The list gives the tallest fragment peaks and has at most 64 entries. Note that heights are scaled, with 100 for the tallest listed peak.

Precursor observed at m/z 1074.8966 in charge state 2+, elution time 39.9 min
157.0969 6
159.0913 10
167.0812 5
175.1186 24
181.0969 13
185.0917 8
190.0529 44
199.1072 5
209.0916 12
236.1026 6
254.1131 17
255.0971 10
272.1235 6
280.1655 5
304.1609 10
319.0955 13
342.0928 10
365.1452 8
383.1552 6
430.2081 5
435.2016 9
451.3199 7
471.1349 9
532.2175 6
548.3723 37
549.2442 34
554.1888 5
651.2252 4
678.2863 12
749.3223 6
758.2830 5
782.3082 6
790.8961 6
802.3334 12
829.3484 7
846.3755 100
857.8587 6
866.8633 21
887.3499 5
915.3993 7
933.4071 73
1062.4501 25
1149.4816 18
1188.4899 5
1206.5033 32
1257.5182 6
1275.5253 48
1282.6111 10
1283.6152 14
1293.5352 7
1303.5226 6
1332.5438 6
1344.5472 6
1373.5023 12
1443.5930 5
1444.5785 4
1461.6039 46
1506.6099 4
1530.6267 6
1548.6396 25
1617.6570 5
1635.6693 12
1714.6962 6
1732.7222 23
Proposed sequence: [Acetyl]-M[Oxidation]EPSSWS[Phospho]GSESPAENMER
Assignment confidence: secure
Could also be: none in contention
Formula: C83H126N23O38PS2
Precursor error: -1.2 ppm
Bond coverage: 14 of 17
Residues the ladder does not order: P3-W6
Fragment assignments:
m/z 846.3755: y7
m/z 933.4071: y8
m/z 1275.5253: y12-H3PO4
m/z 1461.6039: y13-H3PO4
m/z 190.0529: b1
m/z 549.2442: y4
m/z 1206.5033: y11
m/z 1548.6396: y14-H3PO4
m/z 1062.4501: y9
m/z 175.1186: y1
m/z 1732.7222: y16-H3PO4
m/z 866.8633: y16-H3PO4++
m/z 1149.4816: y10
m/z 254.1131: internal PSS-H2O
m/z 319.0955: b2
m/z 1635.6693: y15-H3PO4
m/z 678.2863: y5
m/z 1373.5023: y12
m/z 304.1609: y2
m/z 255.0971: b2-CH4SO
m/z 159.0913: imm W
m/z 435.2016: y3
m/z 185.0917: internal PS
m/z 829.3484: y7-NH3
m/z 915.3993: y8-H2O
m/z 532.2175: y4-NH3
m/z 157.0969: internal PS-CO
m/z 749.3223: y6
m/z 272.1235: internal PSS
m/z 167.0812: internal PS-H2O
m/z 758.2830: b6-H2O
m/z 1188.4899: y11-H2O

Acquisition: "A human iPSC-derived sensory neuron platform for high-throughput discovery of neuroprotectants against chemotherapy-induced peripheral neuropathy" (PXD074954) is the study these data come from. Derived from Homo sapiens. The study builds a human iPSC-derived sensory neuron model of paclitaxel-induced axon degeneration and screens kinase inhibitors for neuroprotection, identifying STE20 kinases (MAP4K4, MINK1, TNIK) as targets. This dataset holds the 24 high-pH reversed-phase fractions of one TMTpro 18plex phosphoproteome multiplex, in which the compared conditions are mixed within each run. Recorded for this sample: run type: fraction series; extract: Fe-NTA phosphopeptide enrichment; fraction: 5. Cleaved with trypsin. Instrument = Orbitrap Ascend; fragmentation = HCD.